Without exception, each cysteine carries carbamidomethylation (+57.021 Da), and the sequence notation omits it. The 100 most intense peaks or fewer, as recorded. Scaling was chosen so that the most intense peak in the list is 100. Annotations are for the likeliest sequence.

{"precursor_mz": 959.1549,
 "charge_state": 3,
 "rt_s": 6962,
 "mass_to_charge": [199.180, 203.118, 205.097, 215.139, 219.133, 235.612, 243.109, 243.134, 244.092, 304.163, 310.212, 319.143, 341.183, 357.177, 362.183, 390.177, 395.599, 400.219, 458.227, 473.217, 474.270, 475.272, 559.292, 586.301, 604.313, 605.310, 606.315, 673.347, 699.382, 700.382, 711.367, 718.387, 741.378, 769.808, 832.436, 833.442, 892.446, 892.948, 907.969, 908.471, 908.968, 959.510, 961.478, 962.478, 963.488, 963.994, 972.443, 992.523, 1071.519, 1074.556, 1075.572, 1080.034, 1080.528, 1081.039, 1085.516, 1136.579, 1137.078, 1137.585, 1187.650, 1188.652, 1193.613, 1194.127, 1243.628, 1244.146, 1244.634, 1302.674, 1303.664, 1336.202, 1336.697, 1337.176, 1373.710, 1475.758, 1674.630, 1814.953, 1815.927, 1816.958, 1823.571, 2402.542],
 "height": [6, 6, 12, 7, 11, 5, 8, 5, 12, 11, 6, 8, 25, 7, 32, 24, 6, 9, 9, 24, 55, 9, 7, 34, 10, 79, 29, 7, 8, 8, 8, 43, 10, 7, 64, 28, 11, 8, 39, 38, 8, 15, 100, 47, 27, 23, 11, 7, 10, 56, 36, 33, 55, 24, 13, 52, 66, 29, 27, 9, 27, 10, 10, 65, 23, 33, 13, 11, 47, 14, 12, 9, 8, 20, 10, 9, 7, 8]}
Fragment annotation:
304.163 → y2 +ER
474.270 → y4 +GL
605.310 → y5 +M
718.387 → y6 +I
832.436 → y7 +N
961.478 → y8 +E
1074.556 → y9 +L
1187.650 → y10 +L
1302.674 → y11 +D
1373.710 → y12 +A
1814.953 → y16
907.969 → y16²⁺
1080.034 → y19²⁺ +SEQ
1136.579 → y20²⁺ +L
1243.628 → y22²⁺ +TL
1336.202 → y25²⁺ +GGA
205.097 → b2 +GF
319.143 → b4 +GG
390.177 → b5 +A
604.313 → b7 +TL
400.219 → y3-NH3
700.382 → y6-H2O
1071.519 → y19-NH3²⁺
473.217 → b6-H2O
586.301 → b7-H2O
699.382 → b8-H2O
892.446 → b18-H2O²⁺
362.183 → a5
215.139 → int TL
243.134 → int LE
244.092 → int EN
341.183 → int PDK
357.177 → int LEN
458.227 → int LSEQ
475.272 → y4+i
606.315 → y5+i
833.442 → y7+i
892.948 → b18-H2O²⁺+i
908.471 → y16²⁺+i
908.968 → y16²⁺+2i
962.478 → y8+i
963.488 → y8+2i
1080.528 → y19²⁺+i
1137.078 → y20²⁺+i
1137.585 → y20²⁺+2i
1188.652 → y10+i
Best hit: GFGGATLLSEQPDKTADLLENIMGLER
Assignment confidence: near certain, 99%
Modifications: none | Precursor mass error: -0.2 ppm | Bonds covered: 16 of 26 | Protein: Putative ring-cleaving dioxygenase MhqO (mhqO, P96693) | Location: 152-178 | Protein's organism: Bacillus subtilis

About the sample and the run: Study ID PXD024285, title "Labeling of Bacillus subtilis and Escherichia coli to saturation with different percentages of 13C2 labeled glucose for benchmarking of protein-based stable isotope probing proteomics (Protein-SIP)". Species in the dataset: Escherichia coli and Bacillus subtilis subsp. subtilis 6051-HGW. Digestion protease: trypsin. Acquired on Q Exactive Plus with HCD.